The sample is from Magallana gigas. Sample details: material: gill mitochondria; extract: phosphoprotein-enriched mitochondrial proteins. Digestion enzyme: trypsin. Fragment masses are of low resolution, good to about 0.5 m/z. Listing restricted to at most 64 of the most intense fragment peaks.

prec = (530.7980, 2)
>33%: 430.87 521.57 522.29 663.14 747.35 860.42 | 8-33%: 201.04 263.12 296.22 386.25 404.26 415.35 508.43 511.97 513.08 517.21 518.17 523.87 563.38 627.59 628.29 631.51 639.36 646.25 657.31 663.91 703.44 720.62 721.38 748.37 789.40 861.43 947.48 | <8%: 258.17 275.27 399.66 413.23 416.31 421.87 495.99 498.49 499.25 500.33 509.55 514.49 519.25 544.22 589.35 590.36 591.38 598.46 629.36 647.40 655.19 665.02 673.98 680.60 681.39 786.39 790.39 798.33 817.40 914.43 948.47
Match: LSITELEQK (confident, 99%)
PTMs: none; Monoisotopic mass: 1059.5812 Da; From protein: fatty acid amide hydrolase (CGI_10005243, K1PAM0); Protein positions: 21-29; Taxon: Magallana gigas; Measured neutral mass: 1059.581 Da
Peak annotations: 201.04: b_2 | 258.17: y_2-NH3 | 275.27: y_2 | 296.22: b_3-H2O | 386.25: y_3-H2O | 404.26: y_3 | 415.35: b_4 | 430.87: y_7++ | 517.21: y_4 | 518.17: y_4 isotope | 521.57: precursor-H2O++ | 544.22: b_5 | 628.29: y_5-H2O | 639.36: b_6-H2O | 646.25: y_5 | 647.40: y_5 isotope | 657.31: b_6 | 747.35: y_6 | 748.37: y_6 isotope | 786.39: b_7 | 860.42: y_7 | 861.43: y_7 isotope | 914.43: b_8 | 947.48: y_8 | 948.47: y_8 isotope